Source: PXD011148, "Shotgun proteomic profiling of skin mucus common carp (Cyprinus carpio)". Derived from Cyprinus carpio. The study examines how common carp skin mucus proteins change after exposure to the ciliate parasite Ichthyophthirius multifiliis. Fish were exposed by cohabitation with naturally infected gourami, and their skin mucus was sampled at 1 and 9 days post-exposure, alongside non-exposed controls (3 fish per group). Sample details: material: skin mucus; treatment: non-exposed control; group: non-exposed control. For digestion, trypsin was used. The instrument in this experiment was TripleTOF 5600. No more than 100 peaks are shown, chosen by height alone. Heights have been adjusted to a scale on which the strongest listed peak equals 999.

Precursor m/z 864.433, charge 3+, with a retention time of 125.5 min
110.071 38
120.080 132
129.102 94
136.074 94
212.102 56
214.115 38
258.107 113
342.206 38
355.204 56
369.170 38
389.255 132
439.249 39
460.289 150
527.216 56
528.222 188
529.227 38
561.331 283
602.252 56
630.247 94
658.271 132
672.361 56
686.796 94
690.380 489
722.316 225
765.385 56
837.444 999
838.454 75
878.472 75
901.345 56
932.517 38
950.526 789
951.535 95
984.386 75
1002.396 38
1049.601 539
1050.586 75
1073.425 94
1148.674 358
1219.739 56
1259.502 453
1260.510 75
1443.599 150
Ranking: {"VQDDAEDQTAADLAVVLFETATLR": 0.99}
Calculated mass: 2590.2762 Da; Bonds covered: 13 of 23
Ion assignments:
- 120.080: immonium F
- 258.107: int AAD
- 389.255: y3
- 460.289: y4
- 561.331: y5
- 658.271: b6
- 672.361: y6-18
- 690.380: y6
- 837.444: y7
- 838.454: y7 13C
- 901.345: b8
- 932.517: y8-18
- 950.526: y8
- 951.535: y8 13C
- 984.386: b9-18
- 1002.396: b9
- 1049.601: y9
- 1073.425: b10
- 1148.674: y10
- 1259.502: b12
- 1260.510: b12 13C
- 1443.599: b14